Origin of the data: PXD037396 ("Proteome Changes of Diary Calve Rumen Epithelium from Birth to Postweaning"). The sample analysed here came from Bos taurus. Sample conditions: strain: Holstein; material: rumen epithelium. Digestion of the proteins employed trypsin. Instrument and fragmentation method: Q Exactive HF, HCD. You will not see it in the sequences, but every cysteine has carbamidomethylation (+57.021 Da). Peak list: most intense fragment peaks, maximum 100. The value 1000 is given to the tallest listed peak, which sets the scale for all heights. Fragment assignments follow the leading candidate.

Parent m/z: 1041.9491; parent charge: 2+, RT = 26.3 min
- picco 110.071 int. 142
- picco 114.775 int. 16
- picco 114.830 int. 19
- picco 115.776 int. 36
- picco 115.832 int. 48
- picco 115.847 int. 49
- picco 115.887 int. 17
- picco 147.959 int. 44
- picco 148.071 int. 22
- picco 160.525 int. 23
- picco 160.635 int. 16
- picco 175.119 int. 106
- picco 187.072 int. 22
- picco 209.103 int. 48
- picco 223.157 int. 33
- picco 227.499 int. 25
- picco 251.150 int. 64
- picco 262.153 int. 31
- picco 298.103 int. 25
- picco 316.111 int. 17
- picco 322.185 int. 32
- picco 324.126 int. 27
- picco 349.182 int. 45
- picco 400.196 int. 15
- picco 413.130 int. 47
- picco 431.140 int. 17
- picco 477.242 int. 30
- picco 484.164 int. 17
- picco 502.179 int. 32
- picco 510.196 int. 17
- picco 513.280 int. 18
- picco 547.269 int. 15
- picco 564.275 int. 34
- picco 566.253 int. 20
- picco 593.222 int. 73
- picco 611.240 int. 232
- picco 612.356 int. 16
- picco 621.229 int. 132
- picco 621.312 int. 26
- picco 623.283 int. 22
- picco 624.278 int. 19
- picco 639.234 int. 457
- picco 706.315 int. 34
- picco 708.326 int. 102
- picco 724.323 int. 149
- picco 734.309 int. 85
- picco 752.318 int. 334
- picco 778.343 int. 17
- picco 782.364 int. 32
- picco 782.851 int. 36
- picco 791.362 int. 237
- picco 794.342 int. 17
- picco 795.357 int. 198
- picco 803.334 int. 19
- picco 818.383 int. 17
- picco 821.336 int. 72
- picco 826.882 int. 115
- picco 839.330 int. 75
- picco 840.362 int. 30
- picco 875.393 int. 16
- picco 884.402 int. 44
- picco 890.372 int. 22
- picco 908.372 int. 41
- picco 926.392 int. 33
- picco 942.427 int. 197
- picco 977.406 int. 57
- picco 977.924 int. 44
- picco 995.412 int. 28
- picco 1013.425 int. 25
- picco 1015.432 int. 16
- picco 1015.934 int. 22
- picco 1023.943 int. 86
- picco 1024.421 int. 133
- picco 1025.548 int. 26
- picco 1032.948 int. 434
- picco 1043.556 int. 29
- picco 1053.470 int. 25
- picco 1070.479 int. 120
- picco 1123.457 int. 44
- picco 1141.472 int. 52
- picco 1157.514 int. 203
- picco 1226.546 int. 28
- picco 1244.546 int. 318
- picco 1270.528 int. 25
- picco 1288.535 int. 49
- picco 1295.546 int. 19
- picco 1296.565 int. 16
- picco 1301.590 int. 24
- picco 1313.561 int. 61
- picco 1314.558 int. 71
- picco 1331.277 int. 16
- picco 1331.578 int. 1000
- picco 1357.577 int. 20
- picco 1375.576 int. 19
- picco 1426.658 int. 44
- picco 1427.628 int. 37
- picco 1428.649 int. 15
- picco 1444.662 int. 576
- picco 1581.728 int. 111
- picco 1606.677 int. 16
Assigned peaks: 175.119 = y1 +R | 262.153 = y2 +S | 349.182 = y3 +S | 477.242 = y4 +Q | 564.275 = y5 +S | 708.326 = y7 +SG | 795.357 = y8 +S | 942.427 = y9 +F | 1070.479 = y10 +Q | 1157.514 = y11 +S | 1244.546 = y12 +S | 1331.578 = y13 +S | 1444.662 = y14 +L | 1581.728 = y15 +H | 791.362 = y15 2+ | 826.882 = y16 2+ +A | 884.402 = y17 2+ +D | 187.072 = b2 +EG | 316.111 = b3 +E | 431.140 = b4 +D | 502.179 = b5 +A | 639.234 = b6 +H | 752.318 = b7 +L | 926.392 = b9 +SS | 1013.425 = b10 +S | 1141.472 = b11 +Q | 1288.535 = b12 +F | 1375.576 = b13 +S | 1606.677 = b16 +SGS | 1053.470 = y10-NH3 | 1226.546 = y12-H2O | 1313.561 = y13-H2O | 1314.558 = y13-NH3 | 1426.658 = y14-H2O | 1427.628 = y14-NH3 | 782.364 = y15-H2O 2+ | 782.851 = y15-NH3 2+ | 875.393 = y17-H2O 2+ | 298.103 = b3-H2O | 413.130 = b4-H2O | 484.164 = b5-H2O | 621.229 = b6-H2O | 734.309 = b7-H2O | 821.336 = b8-H2O | 908.372 = b9-H2O | 995.412 = b10-H2O | 1123.457 = b11-H2O | 1270.528 = b12-H2O | 1357.577 = b13-H2O | 611.240 = a6 | 724.323 = a7 | 1032.948 = precursor-H2O 2+ | 209.103 = internal AH | 223.157 = internal HL-CO | 251.150 = internal HL | 322.185 = internal AHL | 110.071 = imm(H)
Matches:
1. EGEDAHLSSSQFSSGSQSSR (prob. 0.99)
Formula: C82H127N27O37
Theoretical neutral mass: 2081.8886 Da
Cleavages seen: 17 of 19
Measured neutral mass: 2081.884 Da
Peptide ends: one end was not made by the enzyme
Stretches of unproven order: E1-G2, S14-G15